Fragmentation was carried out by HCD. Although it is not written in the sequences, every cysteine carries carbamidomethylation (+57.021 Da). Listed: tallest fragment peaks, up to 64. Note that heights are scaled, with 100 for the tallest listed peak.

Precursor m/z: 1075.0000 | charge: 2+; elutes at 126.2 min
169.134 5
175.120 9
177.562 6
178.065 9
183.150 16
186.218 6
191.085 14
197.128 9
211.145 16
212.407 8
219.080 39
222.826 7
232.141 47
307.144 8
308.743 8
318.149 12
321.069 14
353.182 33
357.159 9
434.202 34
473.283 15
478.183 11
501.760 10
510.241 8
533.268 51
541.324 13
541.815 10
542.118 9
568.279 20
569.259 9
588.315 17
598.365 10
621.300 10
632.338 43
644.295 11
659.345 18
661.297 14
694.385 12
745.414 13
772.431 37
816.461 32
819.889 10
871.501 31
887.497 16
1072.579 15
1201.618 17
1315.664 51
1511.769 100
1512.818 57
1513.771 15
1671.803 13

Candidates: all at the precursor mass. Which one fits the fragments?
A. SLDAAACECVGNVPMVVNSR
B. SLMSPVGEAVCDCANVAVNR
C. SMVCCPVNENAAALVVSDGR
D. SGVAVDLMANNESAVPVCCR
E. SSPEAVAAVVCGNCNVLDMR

Option C, SMVCCPVNENAAALVVSDGR. Matching the b and y ions to the spectrum gives 1 for A, 1 for B, 16 for C, 1 for D and 1 for E.

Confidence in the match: 99%
Peak labels: 1511.769 y15, 1315.664 y13, 533.268 y5, 232.141 y2, 632.338 y6, 219.080 b2, 434.202 y4, 816.461 y8, 1201.618 y12, 887.497 y9, 1072.579 y11, 191.085 a2, 321.069 CC internal, 745.414 y7, 1671.803 y16, 318.149 b3, 478.183 b4, 357.159 CPV internal, 175.120 y1, 197.128 PV internal, 169.134 PV-CO internal